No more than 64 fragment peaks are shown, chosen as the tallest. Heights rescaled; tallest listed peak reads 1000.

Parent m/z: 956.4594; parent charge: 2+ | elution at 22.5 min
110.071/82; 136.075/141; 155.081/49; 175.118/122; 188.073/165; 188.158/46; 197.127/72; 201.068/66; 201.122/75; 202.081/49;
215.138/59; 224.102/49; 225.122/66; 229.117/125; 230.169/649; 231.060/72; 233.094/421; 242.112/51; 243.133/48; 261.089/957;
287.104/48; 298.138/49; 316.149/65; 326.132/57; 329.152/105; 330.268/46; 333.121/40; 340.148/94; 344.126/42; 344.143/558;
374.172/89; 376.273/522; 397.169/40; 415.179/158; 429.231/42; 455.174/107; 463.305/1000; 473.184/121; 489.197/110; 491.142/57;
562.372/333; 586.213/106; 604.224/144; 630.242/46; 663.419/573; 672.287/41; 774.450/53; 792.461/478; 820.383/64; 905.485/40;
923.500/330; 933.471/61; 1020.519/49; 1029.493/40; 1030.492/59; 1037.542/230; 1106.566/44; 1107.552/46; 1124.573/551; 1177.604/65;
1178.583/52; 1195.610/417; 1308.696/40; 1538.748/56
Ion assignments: y1 376.273 | y2 463.305 | y3 562.372 | y4 663.419 | y5 792.461 | y6 923.500 | y7 1037.542 | y8 1124.573 | y9 1195.610 | y10 1308.696 | y12 1538.748 | b2 261.089 | b3 374.172 | b4 489.197 | b5 604.224 | y5-18 774.450 | y6-18 905.485 | y7-17 1020.519 | y8-18 1106.566 | y8-17 1107.552 | y9-18 1177.604 | y9-17 1178.583 | b5-18 586.213 | a2 233.094 | internal-TV 201.122 | internal-SN 202.081 | internal-EI-28 215.138 | internal-EI-18 225.122 | internal-ID 229.117 | internal-DD 231.060 | internal-EI 243.133 | internal-SNM 333.121 | internal-IDD 344.143 | internal-DDLA 415.179 | internal-EIDD 473.184 | tag ion 230.169
Match: MEIDDLASNMETVSK(tmt)
Assignment confidence: 99%
Error: -6.6 ppm | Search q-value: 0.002 | Observed mass: 1910.904 Da | Order not shown by the fragments: M1-E2

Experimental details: Protease: trypsin. Which fragmentation method? HCD.